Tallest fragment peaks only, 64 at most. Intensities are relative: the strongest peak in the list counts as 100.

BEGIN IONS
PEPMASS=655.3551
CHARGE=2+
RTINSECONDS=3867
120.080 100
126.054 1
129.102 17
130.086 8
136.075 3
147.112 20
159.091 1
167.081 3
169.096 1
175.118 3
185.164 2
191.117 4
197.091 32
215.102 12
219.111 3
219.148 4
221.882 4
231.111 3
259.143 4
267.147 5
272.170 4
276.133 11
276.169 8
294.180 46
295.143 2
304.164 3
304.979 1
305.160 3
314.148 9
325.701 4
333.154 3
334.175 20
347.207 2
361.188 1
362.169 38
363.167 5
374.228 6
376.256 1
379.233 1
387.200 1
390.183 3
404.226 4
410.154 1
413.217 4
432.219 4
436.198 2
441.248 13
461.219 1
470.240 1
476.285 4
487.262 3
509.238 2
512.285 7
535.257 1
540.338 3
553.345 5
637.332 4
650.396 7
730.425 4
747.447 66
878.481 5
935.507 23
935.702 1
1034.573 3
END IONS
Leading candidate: AGFVGMPPPALPR (high, 99%)
Mods: none
Precursor mass error: -4.3 ppm
Backbone bonds with an ion: 8 of 12
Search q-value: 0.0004
Protein's organism: Mus musculus
Measured neutral mass: 1308.696 Da
Annotated peaks:
y(1) 175.118
y(2) 272.170
y(5) 553.345
y(6) 650.396
y(6)(2+) 325.701
y(7) 747.447
y(7)(2+) 374.228
y(8) 878.481
y(9) 935.507
y(10) 1034.573
b(3) 276.133
b(5) 432.219
y(7)-NH3 730.425
a(5) 404.226
int. PA 169.096
int. GFV 304.164
int. PPAL 379.233
int. PPPAL 476.285
immonium F 120.080

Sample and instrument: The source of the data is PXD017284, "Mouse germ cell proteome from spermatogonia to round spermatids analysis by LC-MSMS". The sample under study is from Mus musculus. Sample details: material: male germ cells; fraction: fraction 5. Protease used: trypsin. MS/MS on Q Exactive HF, fragmentation by HCD.